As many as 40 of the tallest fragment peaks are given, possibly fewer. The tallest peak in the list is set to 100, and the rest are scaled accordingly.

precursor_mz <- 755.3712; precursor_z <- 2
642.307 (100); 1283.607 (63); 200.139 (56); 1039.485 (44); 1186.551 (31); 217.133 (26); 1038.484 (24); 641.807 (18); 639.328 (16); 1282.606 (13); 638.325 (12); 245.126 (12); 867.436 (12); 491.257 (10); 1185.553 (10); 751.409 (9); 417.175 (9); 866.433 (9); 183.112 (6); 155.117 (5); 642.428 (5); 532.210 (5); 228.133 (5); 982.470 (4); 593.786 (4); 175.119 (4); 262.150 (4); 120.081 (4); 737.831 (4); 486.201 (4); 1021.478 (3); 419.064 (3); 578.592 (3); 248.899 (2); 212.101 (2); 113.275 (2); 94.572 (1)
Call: NIPFGDDIFTQSR
Chance of being right: 99%
Calculated mass: 1508.7260 Da | Error: +1.3 ppm | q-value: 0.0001 | Source protein: Uncharacterized protein (KIW84_051591, A0A9D4WMH7) | Position in protein: 480-492 | Neutral mass: 1508.728 Da | Order taken from the database: N1-I2, G5-D6, T10-Q11
Ions assigned: {"120.081": "immonium F", "175.119": "y1+", "200.139": "a2+", "228.133": "b2+", "245.126": "y2-NH3+", "262.150": "y2+", "417.175": "internal PFGD", "491.257": "y4+", "638.325": "y5+", "641.807": "y11++", "751.409": "y6+", "866.433": "y7+", "1038.484": "y9+", "1185.553": "y10+", "1282.606": "y11+"}

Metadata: Organism(s): Lathyrus oleraceus. Peptides were produced with trypsin as the protease. Instrument for these spectra: Orbitrap Eclipse.